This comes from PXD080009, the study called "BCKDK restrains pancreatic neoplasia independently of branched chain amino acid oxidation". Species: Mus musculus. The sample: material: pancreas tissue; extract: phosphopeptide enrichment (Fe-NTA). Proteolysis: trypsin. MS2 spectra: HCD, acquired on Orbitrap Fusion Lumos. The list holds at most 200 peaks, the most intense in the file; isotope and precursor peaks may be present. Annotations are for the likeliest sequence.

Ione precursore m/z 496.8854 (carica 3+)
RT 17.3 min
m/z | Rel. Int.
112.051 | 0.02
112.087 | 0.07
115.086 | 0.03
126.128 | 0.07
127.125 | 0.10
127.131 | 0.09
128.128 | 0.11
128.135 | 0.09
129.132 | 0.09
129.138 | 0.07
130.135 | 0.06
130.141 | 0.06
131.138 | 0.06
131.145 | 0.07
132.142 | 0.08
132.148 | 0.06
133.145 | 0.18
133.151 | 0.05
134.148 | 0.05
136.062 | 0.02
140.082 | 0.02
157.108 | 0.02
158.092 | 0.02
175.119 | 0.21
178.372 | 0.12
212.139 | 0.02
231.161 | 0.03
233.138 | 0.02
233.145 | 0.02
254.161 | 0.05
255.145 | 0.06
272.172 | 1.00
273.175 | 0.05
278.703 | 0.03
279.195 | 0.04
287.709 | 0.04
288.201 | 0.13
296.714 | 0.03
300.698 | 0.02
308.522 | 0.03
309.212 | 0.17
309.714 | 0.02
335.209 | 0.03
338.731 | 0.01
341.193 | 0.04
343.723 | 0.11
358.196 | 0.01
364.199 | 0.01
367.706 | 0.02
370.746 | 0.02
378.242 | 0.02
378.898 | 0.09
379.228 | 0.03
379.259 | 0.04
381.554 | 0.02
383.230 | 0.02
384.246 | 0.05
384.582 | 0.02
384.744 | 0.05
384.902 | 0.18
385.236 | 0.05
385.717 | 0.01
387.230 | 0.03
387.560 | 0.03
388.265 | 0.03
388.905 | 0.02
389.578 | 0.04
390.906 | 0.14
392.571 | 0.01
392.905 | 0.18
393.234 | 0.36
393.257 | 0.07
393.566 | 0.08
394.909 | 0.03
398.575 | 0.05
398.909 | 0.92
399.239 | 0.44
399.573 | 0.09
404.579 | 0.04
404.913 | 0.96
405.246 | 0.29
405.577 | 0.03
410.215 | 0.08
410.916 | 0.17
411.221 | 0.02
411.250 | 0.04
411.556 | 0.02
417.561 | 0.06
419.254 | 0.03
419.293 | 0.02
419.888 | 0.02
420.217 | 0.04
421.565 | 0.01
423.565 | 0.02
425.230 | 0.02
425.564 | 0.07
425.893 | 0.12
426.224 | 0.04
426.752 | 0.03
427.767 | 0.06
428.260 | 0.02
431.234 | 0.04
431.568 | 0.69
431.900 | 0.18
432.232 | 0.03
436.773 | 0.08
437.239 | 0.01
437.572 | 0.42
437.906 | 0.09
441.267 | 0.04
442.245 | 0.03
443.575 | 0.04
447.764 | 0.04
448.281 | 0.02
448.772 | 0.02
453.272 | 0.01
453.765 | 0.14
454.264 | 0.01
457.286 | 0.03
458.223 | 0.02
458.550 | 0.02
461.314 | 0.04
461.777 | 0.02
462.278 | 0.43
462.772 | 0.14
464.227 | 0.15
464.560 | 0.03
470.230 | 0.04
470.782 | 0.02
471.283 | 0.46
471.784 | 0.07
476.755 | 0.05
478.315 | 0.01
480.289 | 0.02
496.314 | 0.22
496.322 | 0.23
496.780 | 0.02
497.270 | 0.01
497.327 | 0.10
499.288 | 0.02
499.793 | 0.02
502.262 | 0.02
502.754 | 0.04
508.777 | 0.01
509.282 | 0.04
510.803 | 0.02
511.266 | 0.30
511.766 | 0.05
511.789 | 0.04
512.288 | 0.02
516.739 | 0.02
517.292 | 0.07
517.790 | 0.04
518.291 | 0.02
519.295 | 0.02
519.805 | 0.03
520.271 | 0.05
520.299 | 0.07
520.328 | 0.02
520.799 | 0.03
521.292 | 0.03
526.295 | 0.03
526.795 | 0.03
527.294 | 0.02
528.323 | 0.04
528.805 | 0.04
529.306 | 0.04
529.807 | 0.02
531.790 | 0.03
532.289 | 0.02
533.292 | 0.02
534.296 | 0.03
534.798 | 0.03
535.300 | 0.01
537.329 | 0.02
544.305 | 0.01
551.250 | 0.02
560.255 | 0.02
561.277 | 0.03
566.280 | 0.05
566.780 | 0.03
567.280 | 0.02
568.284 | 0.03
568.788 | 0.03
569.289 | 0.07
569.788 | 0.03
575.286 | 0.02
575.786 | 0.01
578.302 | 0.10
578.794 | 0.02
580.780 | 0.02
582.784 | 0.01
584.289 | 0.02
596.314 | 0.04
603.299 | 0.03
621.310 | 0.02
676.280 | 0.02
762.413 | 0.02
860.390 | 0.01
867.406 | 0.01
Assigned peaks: 112.087 imm R-NH3, 126.128 tag reporter, 127.125 tag reporter, 127.131 tag reporter, 128.128 tag reporter, 128.135 tag reporter, 129.132 tag reporter, 129.138 tag reporter, 130.135 tag reporter, 130.141 tag reporter, 131.138 tag reporter, 131.145 tag reporter, 132.142 tag reporter, 132.148 tag reporter, 133.145 tag reporter, 133.151 tag reporter, 134.148 tag reporter, 157.108 y1-H2O+, 158.092 y1-NH3+, 175.119 y1+, 231.161 b1++, 254.161 y2-H2O+, 255.145 y2-NH3+, 272.172 y2+, 273.175 y2+ 13C, 300.698 b2-NH3++, 309.212 b2++, 309.714 b2++ 13C, 341.193 y3-H3PO4+, 343.723 b3-H3PO4++, 393.257 b4-H3PO4++, 442.245 b4++, 461.314 b1+, 464.227 p-H3PO4+++, 464.560 p-H3PO4+++ 13C, 476.755 b5-H3PO4++, 516.739 b5-H2O++, 560.255 b6-H3PO4++
Potential peptides:
#1 [+304.2071]-RRS[+79.9663]VS[+79.9663]S[+79.9663]PR (confidence 98%)
Modifications: a TMTpro tag on the N-terminus, phosphorylation on S3, phosphorylation on S5 and phosphorylation on S6 | Elemental formula: C45[13C]7H97N18[15N]2O24P3 | Calculated mass: 1487.6373 Da | Precursor neutral mass: 1487.634 Da | Residues the ladder does not order: S3-V4